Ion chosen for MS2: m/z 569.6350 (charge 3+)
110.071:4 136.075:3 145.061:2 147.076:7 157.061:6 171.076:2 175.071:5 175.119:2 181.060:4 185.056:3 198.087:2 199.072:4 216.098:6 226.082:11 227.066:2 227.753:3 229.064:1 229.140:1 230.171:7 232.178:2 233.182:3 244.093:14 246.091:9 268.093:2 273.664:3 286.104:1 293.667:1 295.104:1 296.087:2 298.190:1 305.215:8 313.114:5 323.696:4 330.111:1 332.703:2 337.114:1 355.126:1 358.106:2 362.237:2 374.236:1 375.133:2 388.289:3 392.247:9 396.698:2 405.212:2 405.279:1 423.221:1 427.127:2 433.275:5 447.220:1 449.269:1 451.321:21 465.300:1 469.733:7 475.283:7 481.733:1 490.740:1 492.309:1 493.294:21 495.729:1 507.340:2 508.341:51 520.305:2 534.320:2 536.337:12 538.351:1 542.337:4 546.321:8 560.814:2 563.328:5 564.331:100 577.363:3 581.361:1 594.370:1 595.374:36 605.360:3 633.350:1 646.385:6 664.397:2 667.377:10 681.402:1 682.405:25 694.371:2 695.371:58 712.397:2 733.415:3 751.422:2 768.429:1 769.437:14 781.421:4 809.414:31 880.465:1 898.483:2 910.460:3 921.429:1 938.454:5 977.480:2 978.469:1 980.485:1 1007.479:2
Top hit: [+304.2071]-STAMNESSSGK[+304.2071]
Reliability: confident
Competing matches: none close
Modified residues: a TMTpro tag on the N-terminus and a TMTpro tag on K11
Precursor error: +1.7 ppm
Share of listed intensity explained: 77%
Protein: Replication termination factor 2 (RTF2, Q9BY42)
Organism: Homo sapiens
Residues whose order the peaks leave open: none
Fragment ions:
mz,ion
451.32,y1
508.34,y2
595.37,y3
298.19,y3++
682.41,y4
769.44,y5
898.48,y6
392.25,b1
493.29,b2
564.33,b3
695.37,b4
809.41,b5
938.45,b6
577.36,y3-H2O
664.40,y4-H2O
332.70,y4-H2O++
751.42,y5-H2O
880.47,y6-H2O
475.28,b2-H2O
546.32,b3-H2O
921.43,b6-NH3
1007.48,b7-H2O
465.30,a2
536.34,a3
667.38,a4
781.42,a5
910.46,a6
145.06,internal-SG
147.08,internal-SS-CO
157.06,internal-SS-H2O
175.07,internal-SS
216.10,internal-NE-CO
226.08,internal-NE-H2O
244.09,internal-NE
246.09,internal-MN
375.13,internal-MNE
305.22,cleaved tag

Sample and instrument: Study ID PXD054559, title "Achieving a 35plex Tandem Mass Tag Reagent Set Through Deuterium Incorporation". Taxonomy: Homo sapiens. Conditions of this sample: material: cells. Proteins were cut into peptides with trypsin. Acquired with HCD fragmentation.